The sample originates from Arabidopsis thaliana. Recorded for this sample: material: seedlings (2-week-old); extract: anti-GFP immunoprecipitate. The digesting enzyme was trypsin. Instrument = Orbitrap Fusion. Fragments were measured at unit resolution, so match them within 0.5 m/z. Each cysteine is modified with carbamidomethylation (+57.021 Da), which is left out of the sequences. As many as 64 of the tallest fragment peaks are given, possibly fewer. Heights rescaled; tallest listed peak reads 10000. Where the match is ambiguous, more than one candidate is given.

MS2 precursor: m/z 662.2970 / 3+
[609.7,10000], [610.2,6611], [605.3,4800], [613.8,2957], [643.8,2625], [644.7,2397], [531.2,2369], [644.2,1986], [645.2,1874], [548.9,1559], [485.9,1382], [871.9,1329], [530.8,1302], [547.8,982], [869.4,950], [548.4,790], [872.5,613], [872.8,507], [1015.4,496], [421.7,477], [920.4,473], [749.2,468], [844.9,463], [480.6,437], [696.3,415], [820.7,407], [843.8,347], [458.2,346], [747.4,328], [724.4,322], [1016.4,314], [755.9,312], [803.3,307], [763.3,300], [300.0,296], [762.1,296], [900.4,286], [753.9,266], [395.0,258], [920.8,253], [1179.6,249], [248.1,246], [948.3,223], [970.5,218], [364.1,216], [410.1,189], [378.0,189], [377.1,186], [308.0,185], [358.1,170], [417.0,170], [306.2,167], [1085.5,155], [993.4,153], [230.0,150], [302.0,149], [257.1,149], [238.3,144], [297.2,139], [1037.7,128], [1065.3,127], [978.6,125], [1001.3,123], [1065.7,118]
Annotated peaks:
ion	m/z
y2	248.1
y7^2+	421.7
y9^2+	485.9
b18^3+	613.8
y18^3+	643.8
b15-H2O^2+	753.9
b17^2+	869.4
y16^2+	871.9
b9	900.4
y9	970.5
b10	1015.4
b10 13C	1016.4
y10	1085.5
Peptide matches:
1. GGKGGNQWDDGADHENVTK, probability 0.90
PTMs: none
Chemical formula: C81H121N27O32
Precursor error: +1.0 ppm
Bond coverage: 7 of 18
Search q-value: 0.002
Observed mass: 1983.869 Da